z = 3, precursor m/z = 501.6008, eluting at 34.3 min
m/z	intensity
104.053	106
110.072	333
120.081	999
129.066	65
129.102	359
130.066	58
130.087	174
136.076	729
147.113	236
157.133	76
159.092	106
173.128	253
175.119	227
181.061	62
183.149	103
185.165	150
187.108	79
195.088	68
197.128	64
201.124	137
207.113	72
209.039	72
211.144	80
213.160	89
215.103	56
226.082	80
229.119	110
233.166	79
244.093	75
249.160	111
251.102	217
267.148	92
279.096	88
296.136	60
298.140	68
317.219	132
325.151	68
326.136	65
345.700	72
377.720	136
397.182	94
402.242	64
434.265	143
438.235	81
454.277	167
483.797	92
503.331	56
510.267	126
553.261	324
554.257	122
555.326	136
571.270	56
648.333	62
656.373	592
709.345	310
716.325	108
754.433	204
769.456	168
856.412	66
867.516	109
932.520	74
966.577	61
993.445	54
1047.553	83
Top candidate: QDVLDYITTHGIK
Posterior probability: 0.99
Mods: none
Formula: C67H107N17O22
Monoisotopic mass: 1501.7777 Da
Error: +1.9 ppm
Matched intensity: 44%
Backbone bonds with an ion: 9 of 12
Taxon: Trichuris suis
Neutral mass: 1501.781 Da
Ions assigned:
136.08: immonium Y
656.37: y6
129.10: y1-H2O
110.07: immonium H
553.26: b5-H2O
147.11: y1
130.09: y1-NH3
769.46: y7
454.28: y4
555.33: y5
317.22: y3
716.33: b6-H2O
397.18: int(TTHG)
1047.55: y9
438.24: b4-H2O
226.08: b2-H2O
244.09: b2
932.52: y8
325.15: b3-H2O
326.14: b3-NH3
296.14: int(THG)
571.27: b5

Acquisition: Organism of origin: Trichuris suis. The study characterises N-glycans of the porcine whipworm Trichuris suis and tests their recognition by lectins, C-reactive protein and infected pig sera using a natural glycan microarray. The deposited LC-MS/MS run is a proteomic identification of a selected SDS-PAGE gel band from worm material. For digestion, trypsin was used. Instrument of acquisition: Q Exactive.